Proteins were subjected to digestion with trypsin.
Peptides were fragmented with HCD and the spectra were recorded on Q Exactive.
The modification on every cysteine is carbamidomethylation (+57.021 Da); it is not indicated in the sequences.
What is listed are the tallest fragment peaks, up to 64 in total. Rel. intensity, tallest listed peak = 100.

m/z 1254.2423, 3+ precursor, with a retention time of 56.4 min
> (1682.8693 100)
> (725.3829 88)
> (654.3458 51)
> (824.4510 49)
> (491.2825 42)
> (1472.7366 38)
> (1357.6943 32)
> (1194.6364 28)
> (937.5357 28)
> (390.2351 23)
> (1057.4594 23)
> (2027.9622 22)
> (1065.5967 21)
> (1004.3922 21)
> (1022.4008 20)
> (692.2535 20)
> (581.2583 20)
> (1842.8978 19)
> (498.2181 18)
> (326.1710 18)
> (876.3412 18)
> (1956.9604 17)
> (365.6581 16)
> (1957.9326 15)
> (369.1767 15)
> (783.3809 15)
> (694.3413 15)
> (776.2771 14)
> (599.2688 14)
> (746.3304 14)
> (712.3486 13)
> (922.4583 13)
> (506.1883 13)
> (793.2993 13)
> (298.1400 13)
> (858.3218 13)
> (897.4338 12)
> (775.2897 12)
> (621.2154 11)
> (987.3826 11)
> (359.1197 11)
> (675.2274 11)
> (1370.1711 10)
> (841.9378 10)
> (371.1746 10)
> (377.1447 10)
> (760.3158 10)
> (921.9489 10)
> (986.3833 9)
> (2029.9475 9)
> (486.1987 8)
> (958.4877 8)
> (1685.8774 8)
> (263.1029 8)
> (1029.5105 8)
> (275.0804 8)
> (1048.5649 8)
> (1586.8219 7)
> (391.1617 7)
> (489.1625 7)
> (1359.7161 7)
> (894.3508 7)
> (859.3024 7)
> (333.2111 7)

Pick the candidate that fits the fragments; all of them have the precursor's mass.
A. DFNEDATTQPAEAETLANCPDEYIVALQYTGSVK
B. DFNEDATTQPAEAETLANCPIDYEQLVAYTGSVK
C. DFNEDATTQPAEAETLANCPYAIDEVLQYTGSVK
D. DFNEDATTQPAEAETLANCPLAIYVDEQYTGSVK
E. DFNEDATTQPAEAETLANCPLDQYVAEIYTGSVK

Answer: B

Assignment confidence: confident
Labelled peaks: 333.2111 y3 | 390.2351 y4 | 491.2825 y5 | 654.3458 y6 | 725.3829 y7 | 824.4510 y8 | 937.5357 y9 | 1065.5967 y10 | 1194.6364 y11 | 1357.6943 y12 | 1472.7366 y13 | 1682.8693 y15 | 841.9378 y15++ | 1842.8978 y16 | 921.9489 y16++ | 1956.9604 y17 | 2027.9622 y18 | 1370.1711 y25++ | 263.1029 b2 | 377.1447 b3 | 506.1883 b4 | 621.2154 b5 | 692.2535 b6 | 793.2993 b7 | 894.3508 b8 | 1022.4008 b9 | 1048.5649 y10-NH3 | 489.1625 b4-NH3 | 675.2274 b6-NH3 | 775.2897 b7-H2O | 776.2771 b7-NH3 | 876.3412 b8-H2O | 1004.3922 b9-H2O | 275.0804 NC internal | 298.1400 PAE internal | 326.1710 PID internal | 359.1197 NED internal | 369.1767 PAEA internal | 371.1746 CPI internal | 391.1617 FNE internal | 486.1987 CPID internal | 498.2181 PAEAE internal | 599.2688 PAEAET internal | 746.3304 PIDYEQ internal | 922.4583 y16++ M+1